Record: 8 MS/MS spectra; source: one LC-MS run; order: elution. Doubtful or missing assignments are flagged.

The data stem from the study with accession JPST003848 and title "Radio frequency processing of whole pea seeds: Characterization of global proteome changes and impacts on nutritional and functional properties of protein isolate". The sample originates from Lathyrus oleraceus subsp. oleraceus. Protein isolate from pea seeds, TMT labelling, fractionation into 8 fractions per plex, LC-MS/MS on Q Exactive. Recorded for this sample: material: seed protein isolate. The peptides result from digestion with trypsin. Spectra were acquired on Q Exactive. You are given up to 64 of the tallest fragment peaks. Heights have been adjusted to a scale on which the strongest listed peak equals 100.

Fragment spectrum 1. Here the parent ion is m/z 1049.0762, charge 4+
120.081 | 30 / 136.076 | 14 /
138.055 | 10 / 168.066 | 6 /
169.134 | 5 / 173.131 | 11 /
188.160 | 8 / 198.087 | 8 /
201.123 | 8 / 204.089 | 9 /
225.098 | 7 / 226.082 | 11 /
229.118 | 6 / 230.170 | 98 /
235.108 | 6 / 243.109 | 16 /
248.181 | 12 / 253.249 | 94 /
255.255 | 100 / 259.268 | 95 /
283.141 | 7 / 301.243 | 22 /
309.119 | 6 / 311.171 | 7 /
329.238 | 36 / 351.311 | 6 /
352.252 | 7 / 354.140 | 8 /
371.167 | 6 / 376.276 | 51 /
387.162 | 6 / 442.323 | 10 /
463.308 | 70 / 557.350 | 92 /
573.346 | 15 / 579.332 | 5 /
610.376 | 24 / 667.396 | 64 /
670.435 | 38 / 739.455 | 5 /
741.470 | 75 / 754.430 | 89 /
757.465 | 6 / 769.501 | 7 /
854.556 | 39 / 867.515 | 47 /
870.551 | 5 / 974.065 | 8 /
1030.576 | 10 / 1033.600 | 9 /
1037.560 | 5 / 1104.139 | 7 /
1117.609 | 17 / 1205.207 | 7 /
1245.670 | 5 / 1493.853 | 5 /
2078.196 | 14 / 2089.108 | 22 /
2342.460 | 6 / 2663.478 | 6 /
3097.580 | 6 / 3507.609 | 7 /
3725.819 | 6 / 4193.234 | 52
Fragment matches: 120.081 (imm. F) | 136.076 (imm. Y) | 201.123 (internal-LS) | 229.118 (internal-LD) | 230.170 (tag ion) | 235.108 (internal-SF) | 243.109 (internal-NQ) | 301.243 (a1) | 311.171 (internal-PVN) | 329.238 (b1) | 371.167 (internal-QNQ) | 376.276 (y1) | 387.162 (internal-SGNQ) | 442.323 (b2) | 463.308 (y2) | 557.350 (b3) | 610.376 (y3) | 667.396 (y4) | 670.435 (b4) | 741.470 (b5) | 754.430 (y5) | 854.556 (b6) | 867.515 (y6) | 974.065 (b16++) | 1030.576 (y7) | 1104.139 (b18++) | 1117.609 (y8) | 1245.670 (y9)
ID: [TMT6plex]-VLDLAIPVNRP[Oxidation]GQLQSFLLSGNQNQQSYLSGFSK[TMT6plex]
Estimated confidence: 0.70

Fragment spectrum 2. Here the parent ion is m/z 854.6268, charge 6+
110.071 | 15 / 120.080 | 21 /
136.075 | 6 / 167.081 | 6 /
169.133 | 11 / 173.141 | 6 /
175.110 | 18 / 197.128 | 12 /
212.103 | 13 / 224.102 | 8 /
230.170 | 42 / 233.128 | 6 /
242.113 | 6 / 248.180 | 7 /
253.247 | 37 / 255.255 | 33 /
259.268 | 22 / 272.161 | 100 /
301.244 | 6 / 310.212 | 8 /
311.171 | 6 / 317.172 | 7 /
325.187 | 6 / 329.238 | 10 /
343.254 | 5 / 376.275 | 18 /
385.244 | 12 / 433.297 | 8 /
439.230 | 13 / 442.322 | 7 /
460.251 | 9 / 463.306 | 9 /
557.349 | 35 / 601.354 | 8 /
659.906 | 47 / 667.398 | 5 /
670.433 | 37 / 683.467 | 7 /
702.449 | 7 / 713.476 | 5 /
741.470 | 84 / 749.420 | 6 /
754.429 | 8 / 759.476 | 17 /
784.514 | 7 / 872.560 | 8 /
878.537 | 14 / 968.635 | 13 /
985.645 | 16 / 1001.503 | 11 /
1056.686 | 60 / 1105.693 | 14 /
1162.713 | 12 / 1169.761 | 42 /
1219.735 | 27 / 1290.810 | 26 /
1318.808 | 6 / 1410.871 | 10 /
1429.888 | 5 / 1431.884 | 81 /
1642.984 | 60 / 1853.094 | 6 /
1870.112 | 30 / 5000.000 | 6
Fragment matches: 110.071 (imm. H) | 120.080 (imm. F) | 136.075 (imm. Y) | 230.170 (tag ion) | 343.254 (b1) | 376.275 (y1) | 659.906 (b10++) | 1105.693 (b8) | 1219.735 (b9) | 1290.810 (a10) | 1318.808 (b10)
ID: [+229.1629]-LPDARPLINVC[+45.9877]DRFGFVPDLTHYLYTSNMLRYIEGYVQK[+229.1629] at M+1
Estimated confidence: 0.50
Competing matches: [+229.1629]-LPDARPLINVC[+45.9877]DRFGFVPDLTHYLYTSN[+0.9840]MLRYIEGYVQK[+229.1629] - 0.05

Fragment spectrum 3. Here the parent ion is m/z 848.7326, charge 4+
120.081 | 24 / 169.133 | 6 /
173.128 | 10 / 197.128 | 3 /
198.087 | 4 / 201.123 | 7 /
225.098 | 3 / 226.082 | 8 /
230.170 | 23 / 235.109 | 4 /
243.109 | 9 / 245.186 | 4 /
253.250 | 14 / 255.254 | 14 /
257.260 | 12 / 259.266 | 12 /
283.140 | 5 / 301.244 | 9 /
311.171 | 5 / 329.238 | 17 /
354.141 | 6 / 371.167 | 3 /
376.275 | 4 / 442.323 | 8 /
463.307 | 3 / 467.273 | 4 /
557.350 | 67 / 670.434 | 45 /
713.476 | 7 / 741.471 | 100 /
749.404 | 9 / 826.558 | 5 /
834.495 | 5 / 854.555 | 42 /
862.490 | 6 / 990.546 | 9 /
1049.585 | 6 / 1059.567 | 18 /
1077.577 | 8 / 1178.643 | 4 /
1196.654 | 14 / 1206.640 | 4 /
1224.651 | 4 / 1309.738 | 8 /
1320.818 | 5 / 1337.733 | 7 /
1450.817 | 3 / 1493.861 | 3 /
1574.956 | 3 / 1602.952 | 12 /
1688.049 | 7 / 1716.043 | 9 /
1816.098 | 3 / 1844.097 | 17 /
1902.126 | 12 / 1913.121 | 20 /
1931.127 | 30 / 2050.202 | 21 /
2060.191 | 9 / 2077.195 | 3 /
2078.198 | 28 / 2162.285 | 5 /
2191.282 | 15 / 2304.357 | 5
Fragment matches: 120.081 (imm. F) | 169.133 (internal-PV-CO) | 173.128 (internal-LS-CO) | 197.128 (internal-PV) | 201.123 (internal-LS) | 230.170 (tag ion) | 235.109 (internal-SF) | 243.109 (internal-NQ) | 245.186 (y2) | 283.140 (internal-PGQ) | 301.244 (a1) | 311.171 (internal-PVN) | 329.238 (b1) | 371.167 (internal-QNQ) | 442.323 (b2) | 467.273 (internal-PVNR) | 557.350 (b3) | 670.434 (b4) | 713.476 (a5) | 741.471 (b5) | 826.558 (a6) | 854.555 (b6) | 1320.818 (b10) | 1574.956 (a13) | 1602.952 (b13) | 1688.049 (a14) | 1716.043 (b14) | 1816.098 (a15) | 1844.097 (b15) | 1913.121 (b16-H2O) | 1931.127 (b16) | 2050.202 (a17) | 2060.191 (b17-H2O) | 2078.198 (b17) | 2191.282 (b18) | 2304.357 (b19)
ID: [TMT6plex]-VLDLAIPVNRPGQIQSFLLSGNQNQQSIL
Estimated confidence: 0.50
Competing matches: [TMT6plex]-VLDLAIPVNRPGQLQSFLLSGNQNQQSIL - 0.50

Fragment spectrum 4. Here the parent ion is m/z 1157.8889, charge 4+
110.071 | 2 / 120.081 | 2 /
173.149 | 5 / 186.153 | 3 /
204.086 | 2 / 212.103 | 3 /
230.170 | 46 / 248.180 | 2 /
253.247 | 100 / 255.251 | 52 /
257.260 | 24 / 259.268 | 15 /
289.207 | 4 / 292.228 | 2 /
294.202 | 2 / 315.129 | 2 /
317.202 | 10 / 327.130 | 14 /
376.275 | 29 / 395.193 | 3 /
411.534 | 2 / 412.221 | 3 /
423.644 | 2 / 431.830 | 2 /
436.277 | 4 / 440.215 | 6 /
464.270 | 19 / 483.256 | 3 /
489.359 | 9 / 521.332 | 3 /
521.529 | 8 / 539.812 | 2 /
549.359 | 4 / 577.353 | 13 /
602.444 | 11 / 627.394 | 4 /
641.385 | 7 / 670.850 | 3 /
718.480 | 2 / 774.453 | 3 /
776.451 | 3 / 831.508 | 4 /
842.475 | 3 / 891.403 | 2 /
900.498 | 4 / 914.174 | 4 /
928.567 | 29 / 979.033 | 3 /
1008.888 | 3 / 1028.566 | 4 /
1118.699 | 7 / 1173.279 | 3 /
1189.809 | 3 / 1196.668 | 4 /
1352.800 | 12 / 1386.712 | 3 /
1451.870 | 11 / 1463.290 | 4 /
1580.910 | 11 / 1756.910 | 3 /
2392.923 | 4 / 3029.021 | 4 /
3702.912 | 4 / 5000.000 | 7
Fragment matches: 120.081 (imm. F) | 230.170 (tag ion) | 289.207 (a1) | 315.129 (internal-DQA) | 317.202 (b1) | 327.130 (internal-PND) | 376.275 (y1) | 436.277 (a2) | 440.215 (internal-LPND) | 464.270 (b2) | 489.359 (y2) | 521.332 (y7++) | 549.359 (a3) | 577.353 (b3) | 602.444 (y3) | 641.385 (b7++) | 776.451 (internal-PSK[TMT6plex]YA) | 831.508 (y5) | 928.567 (y6) | 979.033 (b14++) | 1008.888 (b20+++) | 1028.566 (b15++) | 1118.699 (b6) | 1196.668 (y16-NH3++) | 1352.800 (b8) | 1451.870 (b9) | 1463.290 (b19++) | 1580.910 (b10)
ID: [TMT6plex]-SFLPSK[TMT6plex]YAVEMSSAVYK[TMT6plex]YWVFTDQALPNDLIK[TMT6plex] at M+1
Estimated confidence: 0.90
Competing matches: [TMT6plex]-SFLPSK[TMT6plex]YAVEMSSAVYK[TMT6plex]YWVFTDQ[Deamidated]ALPNDLIK[TMT6plex] - 0.05
Share of listed intensity explained: 49%

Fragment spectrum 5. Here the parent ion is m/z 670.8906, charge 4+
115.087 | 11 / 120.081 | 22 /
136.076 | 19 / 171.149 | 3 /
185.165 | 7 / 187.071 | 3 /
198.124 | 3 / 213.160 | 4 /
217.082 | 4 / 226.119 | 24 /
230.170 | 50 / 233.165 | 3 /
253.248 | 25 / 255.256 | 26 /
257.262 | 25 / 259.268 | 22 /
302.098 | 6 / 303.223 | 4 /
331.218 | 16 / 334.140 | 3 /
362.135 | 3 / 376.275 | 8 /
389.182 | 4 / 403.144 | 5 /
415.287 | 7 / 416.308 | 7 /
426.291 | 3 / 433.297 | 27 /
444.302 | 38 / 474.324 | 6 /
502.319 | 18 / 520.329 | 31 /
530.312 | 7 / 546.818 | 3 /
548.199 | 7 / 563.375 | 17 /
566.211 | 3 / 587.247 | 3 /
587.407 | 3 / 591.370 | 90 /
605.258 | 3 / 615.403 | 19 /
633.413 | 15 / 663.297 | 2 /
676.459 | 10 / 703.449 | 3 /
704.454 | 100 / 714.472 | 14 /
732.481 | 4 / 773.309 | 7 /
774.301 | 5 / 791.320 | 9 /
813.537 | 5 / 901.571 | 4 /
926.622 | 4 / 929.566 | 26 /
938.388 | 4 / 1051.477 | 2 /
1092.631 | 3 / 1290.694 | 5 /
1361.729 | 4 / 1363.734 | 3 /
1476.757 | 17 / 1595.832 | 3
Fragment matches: 120.081 (imm. F) | 136.076 (imm. Y) | 185.165 (internal-LV-CO) | 187.071 (internal-AD) | 198.124 (internal-PQ-CO) | 213.160 (internal-LV) | 226.119 (internal-PQ) | 230.170 (tag ion) | 303.223 (a1) | 331.218 (b1) | 334.140 (internal-ADF) | 362.135 (internal-YTD[Dehydrated]) | 376.275 (y1) | 389.182 (internal-PQY) | 415.287 (y2-H2O) | 416.308 (a2) | 426.291 (b2-H2O) | 433.297 (y2) | 444.302 (b2) | 502.319 (y3-H2O) | 520.329 (y3) | 563.375 (a3) | 587.247 (internal-PQYTD[Dehydrated]) | 591.370 (b3) | 615.403 (y4-H2O) | 633.413 (y4) | 676.459 (a4) | 704.454 (b4) | 714.472 (y5-H2O) | 732.481 (y5) | 813.537 (y6-H2O) | 901.571 (a6) | 926.622 (y7-H2O) | 929.566 (b6) | 1092.631 (b7) | 1290.694 (b9) | 1361.729 (b10) | 1476.757 (b11)
ID: [TMT6plex]-TLFLPQYTD[Dehydrated]ADFILVVLSGK[TMT6plex]
Estimated confidence: 0.25
Competing matches: [TMT6plex]-TLFLPQYT[Dehydrated]DADFILVVLSGK[TMT6plex] - 0.20; [TMT6plex]-TIFLPQYT[Dehydrated]DADFILVVLSGK[TMT6plex] - 0.20; [TMT6plex]-TLFLPQYTDADFILVVLS[Dehydrated]GK[TMT6plex] - 0.15

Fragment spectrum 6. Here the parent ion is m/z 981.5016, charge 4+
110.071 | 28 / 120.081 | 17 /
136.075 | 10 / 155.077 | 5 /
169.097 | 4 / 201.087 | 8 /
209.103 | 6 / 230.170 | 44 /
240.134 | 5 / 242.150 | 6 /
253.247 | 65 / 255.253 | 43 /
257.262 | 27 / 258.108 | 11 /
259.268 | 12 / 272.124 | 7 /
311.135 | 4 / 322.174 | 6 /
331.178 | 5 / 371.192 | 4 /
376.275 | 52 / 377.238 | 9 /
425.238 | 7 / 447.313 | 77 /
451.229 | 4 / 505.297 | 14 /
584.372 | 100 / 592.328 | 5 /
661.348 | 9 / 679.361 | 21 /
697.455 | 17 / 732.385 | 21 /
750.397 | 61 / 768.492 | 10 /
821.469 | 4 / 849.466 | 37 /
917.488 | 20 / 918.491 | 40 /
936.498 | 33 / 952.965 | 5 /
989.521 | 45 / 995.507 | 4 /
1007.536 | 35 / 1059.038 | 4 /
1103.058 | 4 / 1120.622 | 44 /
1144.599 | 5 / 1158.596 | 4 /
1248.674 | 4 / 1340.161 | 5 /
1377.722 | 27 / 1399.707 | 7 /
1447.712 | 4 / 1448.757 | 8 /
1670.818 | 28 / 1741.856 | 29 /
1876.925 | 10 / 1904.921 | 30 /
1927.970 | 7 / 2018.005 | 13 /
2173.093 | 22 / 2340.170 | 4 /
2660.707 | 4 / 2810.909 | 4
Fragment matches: 110.071 (imm. H) | 120.081 (imm. F) | 136.075 (imm. Y) | 201.087 (internal-EA) | 209.103 (internal-HA) | 230.170 (tag ion) | 242.150 (internal-LQ) | 258.108 (internal-QE) | 272.124 (internal-EAA) | 371.192 (internal-LQE) | 376.275 (y1) | 377.238 (b1) | 447.313 (y2) | 505.297 (b2) | 584.372 (y3) | 592.328 (b3) | 661.348 (b4-H2O) | 679.361 (b4) | 697.455 (y4) | 732.385 (b5-H2O) | 750.397 (b5) | 768.492 (y5) | 821.469 (a6) | 849.466 (b6) | 917.488 (y6) | 918.491 (b7-H2O) | 936.498 (b7) | 989.521 (b8-H2O) | 1007.536 (b8) | 1120.622 (b9) | 1248.674 (b10) | 1377.722 (b11) | 1448.757 (b12) | 1670.818 (b14) | 1741.856 (b15) | 1876.925 (a16) | 1904.921 (b16) | 2018.005 (b17)
ID: [TMT6plex]-FQSSAVSALQEAAEAYLVGLFEDTNLC[Methylthio]AIHAK[TMT6plex] with a sodium ion in place of a proton (+21.982 Da) (unlocalised)
Estimated confidence: 0.40

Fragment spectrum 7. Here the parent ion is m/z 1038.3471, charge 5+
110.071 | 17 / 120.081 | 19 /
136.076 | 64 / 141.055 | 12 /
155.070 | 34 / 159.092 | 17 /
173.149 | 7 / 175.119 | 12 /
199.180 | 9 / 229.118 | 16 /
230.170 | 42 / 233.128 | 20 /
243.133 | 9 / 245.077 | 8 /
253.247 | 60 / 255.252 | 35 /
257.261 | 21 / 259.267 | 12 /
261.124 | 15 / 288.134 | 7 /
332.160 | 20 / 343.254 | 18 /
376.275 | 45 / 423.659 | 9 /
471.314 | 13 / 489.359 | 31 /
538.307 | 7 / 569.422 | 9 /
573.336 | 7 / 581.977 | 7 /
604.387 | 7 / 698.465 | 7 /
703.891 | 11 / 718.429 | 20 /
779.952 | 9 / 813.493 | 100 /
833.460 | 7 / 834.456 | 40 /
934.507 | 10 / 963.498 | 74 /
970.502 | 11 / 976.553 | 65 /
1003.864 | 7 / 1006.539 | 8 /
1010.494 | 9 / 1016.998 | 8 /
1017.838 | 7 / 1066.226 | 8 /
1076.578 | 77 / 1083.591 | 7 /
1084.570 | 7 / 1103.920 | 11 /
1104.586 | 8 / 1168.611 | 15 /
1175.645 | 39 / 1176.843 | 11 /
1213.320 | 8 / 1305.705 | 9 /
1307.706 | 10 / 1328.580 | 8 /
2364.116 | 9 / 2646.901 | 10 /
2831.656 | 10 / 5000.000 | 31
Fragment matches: 136.076 (imm. Y) | 159.092 (imm. W) | 230.170 (tag ion) | 332.160 (internal-PYA) | 343.254 (b1) | 376.275 (y1) | 489.359 (y2) | 569.422 (b3) | 604.387 (y3) | 698.465 (b4) | 718.429 (y4) | 813.493 (b5) | 833.460 (y5) | 934.507 (y6) | 976.553 (b6) | 1010.494 (y15-NH3++) | 1084.570 (y23+++) | 1168.611 (y8) | 1307.706 (b9)
ID: [TMT6plex]-LLIEDYPYAVDGLEIWTAIK[TMT6plex]TWVQDYVSLYYATDNDIK[TMT6plex] at M+3
Estimated confidence: 0.60
Competing matches: [TMT6plex]-LLIEDYPYAVDGLEIWTAIK[TMT6plex]TWVQ[Deamidated]DYVSLYYATDNDIK[TMT6plex] at M+2 - 0.30

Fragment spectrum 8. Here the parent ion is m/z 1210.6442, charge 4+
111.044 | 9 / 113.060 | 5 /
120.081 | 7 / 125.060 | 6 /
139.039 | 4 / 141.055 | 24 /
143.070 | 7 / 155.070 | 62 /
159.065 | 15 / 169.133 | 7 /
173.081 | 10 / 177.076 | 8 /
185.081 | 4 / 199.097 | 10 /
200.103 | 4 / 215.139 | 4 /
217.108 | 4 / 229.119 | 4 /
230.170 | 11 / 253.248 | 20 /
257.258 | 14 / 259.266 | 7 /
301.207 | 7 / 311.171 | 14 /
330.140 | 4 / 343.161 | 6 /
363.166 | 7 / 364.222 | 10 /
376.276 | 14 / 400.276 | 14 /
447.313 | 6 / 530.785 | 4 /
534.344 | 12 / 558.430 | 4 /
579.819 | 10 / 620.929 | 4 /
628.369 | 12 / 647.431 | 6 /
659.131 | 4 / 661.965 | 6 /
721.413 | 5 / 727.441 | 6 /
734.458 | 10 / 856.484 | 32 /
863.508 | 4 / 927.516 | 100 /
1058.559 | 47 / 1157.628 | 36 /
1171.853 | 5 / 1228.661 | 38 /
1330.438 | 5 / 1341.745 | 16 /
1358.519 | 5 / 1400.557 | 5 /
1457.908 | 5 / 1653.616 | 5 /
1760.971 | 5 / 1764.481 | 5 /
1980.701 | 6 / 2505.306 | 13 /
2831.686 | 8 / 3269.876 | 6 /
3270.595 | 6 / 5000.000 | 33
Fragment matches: 120.081 (imm. F) | 200.103 (internal-AQ) | 229.119 (internal-VE) | 230.170 (tag ion) | 301.207 (b1) | 311.171 (internal-PVN) | 330.140 (internal-QSN) | 343.161 (internal-VDQ) | 363.166 (internal-AQY) | 376.276 (y1) | 400.276 (b2) | 447.313 (y2) | 534.344 (y3) | 628.369 (b4) | 647.431 (y4) | 727.441 (b5) | 734.458 (y5) | 856.484 (b6) | 863.508 (y6) | 927.516 (b7) | 1058.559 (b8) | 1157.628 (b9) | 1228.661 (b10) | 1341.745 (b11)
ID: [TMT6plex]-AVPMVEAMVALVLVDQLMAQYAQSNLFPVNLDFQESLSAK[TMT6plex] at M+1
Estimated confidence: 0.35
Competing matches: [TMT6plex]-AVPMVEAMVALVLVDQLMAQYAQSNLFPVN[Deamidated]LDFQESLSAK[TMT6plex] - 0.20; [TMT6plex]-AVPMVEAMVALVLVDQLMAQYAQSN[Deamidated]LFPVNLDFQESLSAK[TMT6plex] - 0.20